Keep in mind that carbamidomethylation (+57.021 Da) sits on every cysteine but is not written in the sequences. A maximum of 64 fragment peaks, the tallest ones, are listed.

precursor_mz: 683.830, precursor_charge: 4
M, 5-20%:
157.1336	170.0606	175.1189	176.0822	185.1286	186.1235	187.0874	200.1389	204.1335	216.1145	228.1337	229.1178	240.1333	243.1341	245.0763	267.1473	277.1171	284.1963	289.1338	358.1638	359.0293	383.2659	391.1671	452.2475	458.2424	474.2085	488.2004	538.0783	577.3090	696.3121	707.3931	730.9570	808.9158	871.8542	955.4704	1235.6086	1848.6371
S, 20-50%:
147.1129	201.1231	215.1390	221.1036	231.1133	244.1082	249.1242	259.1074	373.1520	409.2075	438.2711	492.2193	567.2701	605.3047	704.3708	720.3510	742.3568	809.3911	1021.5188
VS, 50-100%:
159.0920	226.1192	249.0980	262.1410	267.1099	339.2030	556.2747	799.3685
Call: EHPQLVWTVKEDDENLGWFFDK (90%)
Chemical formula: C127H178N30O38
Monoisotopic mass: 2731.2918 Da
Intensity explained: 43%
Bonds covered: 10 of 21
From protein: Protein arg-6, mitochondrial (MMYC01_207292, A0A175VYM0)
Location: 429-450
Fragment assignments:
147.1129	y1
262.1410	y2
409.2075	y3
556.2747	y4
742.3568	y5
799.3685	y6
267.1099	b2
492.2193	b4
605.3047	b5
704.3708	b6
249.0980	b2-H2O
474.2085	b4-H2O
577.3090	a5
339.2030	int. PQL
438.2711	int. PQLV
488.2004	int. KEDD
159.0920	imm. W
Likely also present: EFNIALEDVSITHMTFGK, 3+, precursor 684.67. Ions: y2 204.1335, b2 277.1171, y4 452.2475, y6 720.3510, y9 1021.5188, y11 1235.6086

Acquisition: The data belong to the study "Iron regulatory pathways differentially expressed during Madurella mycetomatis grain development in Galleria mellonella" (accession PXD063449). The sample was obtained from Madurella mycetomatis. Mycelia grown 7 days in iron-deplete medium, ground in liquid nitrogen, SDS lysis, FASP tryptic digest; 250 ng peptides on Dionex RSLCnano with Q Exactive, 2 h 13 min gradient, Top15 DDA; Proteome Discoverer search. Sample details: strain: MM55; material: mycelia; treatment: iron limitation; time: 7 days; medium: iron-deplete yeast nitrogen base with glucose and glutamine, pH 6.5; extract: SDS lysate, FASP tryptic digest. Digested with trypsin. Note that the data were acquired on Q Exactive with HCD fragmentation.